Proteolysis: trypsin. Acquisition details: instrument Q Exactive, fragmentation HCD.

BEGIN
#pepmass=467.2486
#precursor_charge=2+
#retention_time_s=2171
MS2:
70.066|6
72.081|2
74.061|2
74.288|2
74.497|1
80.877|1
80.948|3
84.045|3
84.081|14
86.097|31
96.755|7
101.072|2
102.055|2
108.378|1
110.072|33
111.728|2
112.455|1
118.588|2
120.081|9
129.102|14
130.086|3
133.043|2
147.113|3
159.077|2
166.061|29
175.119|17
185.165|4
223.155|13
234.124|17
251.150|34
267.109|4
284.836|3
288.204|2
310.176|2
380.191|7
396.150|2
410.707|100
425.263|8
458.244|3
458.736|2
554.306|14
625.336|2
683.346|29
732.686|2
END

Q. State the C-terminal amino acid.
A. R = arginine.

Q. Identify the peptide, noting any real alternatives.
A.
1) IHEEHLR (confidence 99%)

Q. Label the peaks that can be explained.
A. 84.045 = imm(E-H2O), 86.097 = imm(L/I), 102.055 = imm(E), 110.072 = imm(H), 175.119 = y1, 223.155 = a2, 251.150 = b2, 267.109 = HE internal, 288.204 = y2, 380.191 = b3, 396.150 = HEE internal, 410.707 = y6++, 425.263 = y3, 458.244 = precursor-H2O++, 458.736 = precursor-NH3++, 554.306 = y4, 683.346 = y5

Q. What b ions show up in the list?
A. b2 and b3.

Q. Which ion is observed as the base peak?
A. Peak m/z 410.707 -> y6++: the last 6 residues (HEEHLR), charge 2+.

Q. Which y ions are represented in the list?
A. y1, y2, y3, y4, y5 and y6.

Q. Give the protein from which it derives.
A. EF-hand domain-containing protein (TRIADDRAFT_38442, B3SB79, Trichoplax adhaerens), residues 118 to 124.